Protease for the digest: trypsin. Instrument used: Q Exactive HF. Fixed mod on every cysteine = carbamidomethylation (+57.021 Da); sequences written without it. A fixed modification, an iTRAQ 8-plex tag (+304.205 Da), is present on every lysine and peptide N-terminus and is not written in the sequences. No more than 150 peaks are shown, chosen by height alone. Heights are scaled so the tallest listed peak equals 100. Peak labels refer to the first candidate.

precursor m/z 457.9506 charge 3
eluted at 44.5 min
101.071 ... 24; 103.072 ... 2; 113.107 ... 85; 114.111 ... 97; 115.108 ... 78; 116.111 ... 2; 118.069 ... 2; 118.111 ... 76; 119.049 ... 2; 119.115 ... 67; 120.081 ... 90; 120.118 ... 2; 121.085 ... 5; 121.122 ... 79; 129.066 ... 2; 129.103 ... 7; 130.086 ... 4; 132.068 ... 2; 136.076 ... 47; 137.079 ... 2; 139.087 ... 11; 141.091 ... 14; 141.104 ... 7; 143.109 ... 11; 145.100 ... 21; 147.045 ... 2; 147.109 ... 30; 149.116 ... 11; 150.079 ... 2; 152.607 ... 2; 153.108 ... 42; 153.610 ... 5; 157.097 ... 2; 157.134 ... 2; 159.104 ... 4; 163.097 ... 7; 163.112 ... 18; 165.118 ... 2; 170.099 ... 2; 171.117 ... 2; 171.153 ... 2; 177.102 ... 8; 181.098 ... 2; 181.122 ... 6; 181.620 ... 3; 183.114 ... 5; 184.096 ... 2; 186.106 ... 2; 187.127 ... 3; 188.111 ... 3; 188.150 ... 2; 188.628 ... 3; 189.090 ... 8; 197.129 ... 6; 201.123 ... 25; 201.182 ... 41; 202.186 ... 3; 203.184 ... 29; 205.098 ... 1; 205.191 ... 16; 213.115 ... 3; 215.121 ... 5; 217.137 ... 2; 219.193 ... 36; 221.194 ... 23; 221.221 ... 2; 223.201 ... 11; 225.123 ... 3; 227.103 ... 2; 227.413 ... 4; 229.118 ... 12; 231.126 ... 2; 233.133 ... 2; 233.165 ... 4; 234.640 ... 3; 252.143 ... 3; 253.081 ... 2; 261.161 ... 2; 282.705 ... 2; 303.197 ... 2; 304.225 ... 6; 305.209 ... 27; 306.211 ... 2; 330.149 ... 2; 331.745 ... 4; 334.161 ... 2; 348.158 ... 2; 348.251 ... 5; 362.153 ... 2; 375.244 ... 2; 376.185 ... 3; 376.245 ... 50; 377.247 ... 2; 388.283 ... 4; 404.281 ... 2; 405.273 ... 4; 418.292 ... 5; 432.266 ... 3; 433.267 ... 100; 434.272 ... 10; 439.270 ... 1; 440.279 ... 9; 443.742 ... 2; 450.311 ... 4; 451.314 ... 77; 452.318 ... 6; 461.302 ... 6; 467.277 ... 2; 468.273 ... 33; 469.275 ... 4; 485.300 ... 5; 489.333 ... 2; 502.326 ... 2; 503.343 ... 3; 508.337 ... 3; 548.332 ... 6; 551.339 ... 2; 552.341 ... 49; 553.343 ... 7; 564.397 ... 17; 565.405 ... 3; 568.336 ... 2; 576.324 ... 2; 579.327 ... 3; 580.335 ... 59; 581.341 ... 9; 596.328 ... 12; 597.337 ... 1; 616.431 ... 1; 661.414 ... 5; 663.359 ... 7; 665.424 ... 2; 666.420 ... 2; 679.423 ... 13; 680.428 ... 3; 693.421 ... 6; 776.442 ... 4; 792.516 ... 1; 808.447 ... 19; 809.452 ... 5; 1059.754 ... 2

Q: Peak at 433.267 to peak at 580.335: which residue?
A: Taking the difference yields 147.068, in agreement with phenylalanine (F), residue mass 147.068.

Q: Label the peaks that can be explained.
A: 451.314 y1, 564.397 y2, 282.705 y2^2, 679.423 y3, 376.245 b1, 433.267 b2, 580.335 b3, 693.421 b4, 808.447 b5, 661.414 y3-H2O, 348.251 a1, 405.273 a2, 552.341 a3, 665.424 a4, 376.185 int(FLD), 305.209 whole tag, 113.107 reporter, 114.111 reporter, 115.108 reporter, 116.111 reporter, 118.111 reporter, 119.115 reporter, 120.118 reporter, 121.122 reporter, 306.211 whole tag 13C, 377.247 b1 13C, 434.272 b2 13C, 452.318 y1 13C, 553.343 a3 13C, 565.405 y2 13C, 581.341 b3 13C, 680.428 y3 13C, 809.452 b5 13C

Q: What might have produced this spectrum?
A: {"AGFLDLK": 0.99}